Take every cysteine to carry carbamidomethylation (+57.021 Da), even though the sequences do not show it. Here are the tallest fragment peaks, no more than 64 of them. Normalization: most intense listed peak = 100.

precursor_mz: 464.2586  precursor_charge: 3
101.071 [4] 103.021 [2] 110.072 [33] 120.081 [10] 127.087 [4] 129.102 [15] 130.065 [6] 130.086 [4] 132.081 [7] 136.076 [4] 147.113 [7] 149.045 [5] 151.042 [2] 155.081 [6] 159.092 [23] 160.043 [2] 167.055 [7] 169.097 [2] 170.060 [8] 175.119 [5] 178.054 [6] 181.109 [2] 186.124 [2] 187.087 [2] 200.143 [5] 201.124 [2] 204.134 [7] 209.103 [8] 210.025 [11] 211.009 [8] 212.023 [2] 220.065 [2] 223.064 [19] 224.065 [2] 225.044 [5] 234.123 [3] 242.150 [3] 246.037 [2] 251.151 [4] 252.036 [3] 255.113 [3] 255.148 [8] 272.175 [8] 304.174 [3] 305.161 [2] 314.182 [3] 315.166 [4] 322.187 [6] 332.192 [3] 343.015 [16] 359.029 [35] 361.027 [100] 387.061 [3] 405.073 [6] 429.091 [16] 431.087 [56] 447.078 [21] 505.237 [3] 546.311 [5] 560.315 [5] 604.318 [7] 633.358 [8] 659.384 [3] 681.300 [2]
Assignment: WLHAIHSTLQGK (high)
Modified residues: none
Formula: C64H99N19O16
Calculated mass: 1389.7517 Da
Precursor error: +1.6 ppm
Cleavages seen: 5 of 11
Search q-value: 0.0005
Measured neutral mass: 1389.754 Da
Peak assignments:
ion	m/z
imm. Q	101.07
imm. H	110.07
y_1-H2O	129.10
y_1-NH3	130.09
y_1	147.11
imm. W	159.09
y_2-H2O	186.12
y_2	204.13
a_2	272.18
y_3-H2O	314.18
y_3-NH3	315.17
y_3	332.19
y_10^2+	546.31
y_6	633.36

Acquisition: Protease for the digest: trypsin. The instrument in this experiment was Orbitrap Fusion. Note that fragments of known charge are reported as if singly charged.